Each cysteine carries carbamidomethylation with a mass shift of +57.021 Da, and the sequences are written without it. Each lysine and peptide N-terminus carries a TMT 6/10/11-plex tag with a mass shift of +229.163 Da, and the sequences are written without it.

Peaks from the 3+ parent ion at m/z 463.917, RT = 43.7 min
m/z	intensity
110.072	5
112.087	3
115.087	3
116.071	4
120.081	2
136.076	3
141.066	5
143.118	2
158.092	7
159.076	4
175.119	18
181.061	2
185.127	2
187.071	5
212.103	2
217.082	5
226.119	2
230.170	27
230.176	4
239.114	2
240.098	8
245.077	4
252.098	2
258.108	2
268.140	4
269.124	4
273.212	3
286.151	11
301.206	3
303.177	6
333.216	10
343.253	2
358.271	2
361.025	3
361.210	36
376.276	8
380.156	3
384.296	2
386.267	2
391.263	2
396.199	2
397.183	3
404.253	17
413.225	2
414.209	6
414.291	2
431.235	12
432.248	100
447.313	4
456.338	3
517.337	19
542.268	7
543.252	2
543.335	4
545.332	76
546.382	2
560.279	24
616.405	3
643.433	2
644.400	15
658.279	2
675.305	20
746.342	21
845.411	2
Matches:
#1 MALVADEQQR - confident, 99%
Molecular formula: C55[13C]4H101N16[15N]O19S
Bonds covered: 9 of 9
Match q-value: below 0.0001
From protein: AT-rich interactive domain-containing protein 3A (ARID3A, Q99856)
Protein positions: 463-472
Fragment matches:
y1	175.119
y2	303.177
y3	431.235
y4	560.279
y5	675.305
y6	746.342
y7	845.411
b1	361.210
b2	432.248
b3	545.332
b4	644.400
y1-17	158.092
y2-17	286.151
y3-18	413.225
y3-17	414.209
y4-18	542.268
y4-17	543.252
y5-17	658.279
a1	333.216
a2	404.253
a3	517.337
a4	616.405
int. AD-28	159.076
int. AL	185.127
int. AD	187.071
int. DE-28	217.082
int. EQ-18	240.098
int. DE	245.077
int. EQ	258.108
Imm-R-17	112.087
tag ion	230.170

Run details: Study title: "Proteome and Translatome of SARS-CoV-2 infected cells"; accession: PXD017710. Organism(s): Homo sapiens. The sample: run type: fraction series; material: cells; fraction: 3. Cleaved with trypsin. Instrument = Q Exactive HF; fragmentation = HCD.